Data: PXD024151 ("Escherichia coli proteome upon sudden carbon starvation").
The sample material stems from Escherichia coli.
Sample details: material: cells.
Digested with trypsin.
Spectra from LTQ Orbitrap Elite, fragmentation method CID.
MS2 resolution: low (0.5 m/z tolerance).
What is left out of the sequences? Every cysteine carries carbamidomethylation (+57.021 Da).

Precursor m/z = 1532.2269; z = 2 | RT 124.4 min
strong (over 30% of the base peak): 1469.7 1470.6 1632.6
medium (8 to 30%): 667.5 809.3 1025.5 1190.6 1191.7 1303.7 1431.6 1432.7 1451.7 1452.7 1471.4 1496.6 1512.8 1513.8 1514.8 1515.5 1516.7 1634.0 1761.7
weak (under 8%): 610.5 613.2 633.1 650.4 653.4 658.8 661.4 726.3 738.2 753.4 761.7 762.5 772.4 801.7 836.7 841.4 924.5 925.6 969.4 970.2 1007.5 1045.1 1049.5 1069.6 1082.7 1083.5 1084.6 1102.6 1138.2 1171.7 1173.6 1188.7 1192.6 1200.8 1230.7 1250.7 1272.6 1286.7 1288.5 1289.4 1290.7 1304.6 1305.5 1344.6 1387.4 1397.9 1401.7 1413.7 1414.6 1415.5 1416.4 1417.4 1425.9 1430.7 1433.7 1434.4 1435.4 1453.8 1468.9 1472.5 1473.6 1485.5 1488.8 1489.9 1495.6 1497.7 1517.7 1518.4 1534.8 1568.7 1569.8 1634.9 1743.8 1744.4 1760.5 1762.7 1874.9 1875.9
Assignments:
  610.5 y5
  667.5 y6
  762.5 b7
  809.3 y8
  924.5 y9
  1007.5 y10-H2O
  1025.5 y10
  1173.6 b11-NH3
  1188.7 y11
  1190.6 b11
  1191.7 b11 isotope
  1272.6 y12-NH3
  1286.7 b12-NH3
  1303.7 b12
  1304.6 b12 isotope
  1413.7 b13-H2O
  1431.6 b13
  1432.7 b13 isotope
  1512.8 b14-H2O
  1513.8 b14-NH3
  1514.8 b14-NH3 isotope
  1632.6 y15
  1743.8 y16-NH3
  1875.9 b17
Proposed sequence: DAYVLAEGQNELQVPM(ox)TYTDAAGNTFTK (probable, 90%)
Formula: C133H203N33O48S | Monoisotopic mass: 3062.4179 Da | Bonds covered: 10 of 27 | Protein: Membrane protein insertase YidC (yidC, P65625) | Protein positions: 136-163 | Taxon: Escherichia coli | Precursor neutral mass: 3062.439 Da | Residues the ladder does not order: D1-E7, G8-E11, V14-T17, N24-K28